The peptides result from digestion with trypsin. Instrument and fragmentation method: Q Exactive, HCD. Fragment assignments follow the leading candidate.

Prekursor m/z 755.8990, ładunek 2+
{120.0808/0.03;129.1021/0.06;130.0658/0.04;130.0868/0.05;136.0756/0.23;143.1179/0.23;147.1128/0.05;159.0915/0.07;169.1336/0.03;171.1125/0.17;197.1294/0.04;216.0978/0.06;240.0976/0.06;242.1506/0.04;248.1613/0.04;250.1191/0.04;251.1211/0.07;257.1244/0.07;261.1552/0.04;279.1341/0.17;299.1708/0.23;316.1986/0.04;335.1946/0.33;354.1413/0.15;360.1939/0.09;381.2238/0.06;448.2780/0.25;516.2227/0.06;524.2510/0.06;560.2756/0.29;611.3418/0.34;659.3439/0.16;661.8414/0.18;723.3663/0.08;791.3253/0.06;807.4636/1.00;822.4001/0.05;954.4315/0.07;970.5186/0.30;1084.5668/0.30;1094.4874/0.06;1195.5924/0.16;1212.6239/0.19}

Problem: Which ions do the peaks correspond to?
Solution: 147.11 is y1 +K, 248.16 is y2 +T, 335.19 is y3 +S, 448.28 is y4 +L, 611.34 is y5 +Y, 807.46 is y7 +PV, 970.52 is y8 +Y, 1084.57 is y9 +N, 1212.62 is y10 +Q, 171.11 is b2 +GL, 299.17 is b3 +Q, 129.10 is y1-H2O, 130.09 is y1-NH3, 1195.59 is y10-NH3, 661.84 is y11-H2O 2+, 524.25 is b5-NH3, 143.12 is a2, 169.13 is internal PV-CO, 197.13 is internal PV, 242.15 is internal LQ, 257.12 is internal QQ, 360.19 is internal YPV, 136.08 is imm Y

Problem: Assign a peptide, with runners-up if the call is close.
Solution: GLQQNYPVYLSTK
Confidence: 0.99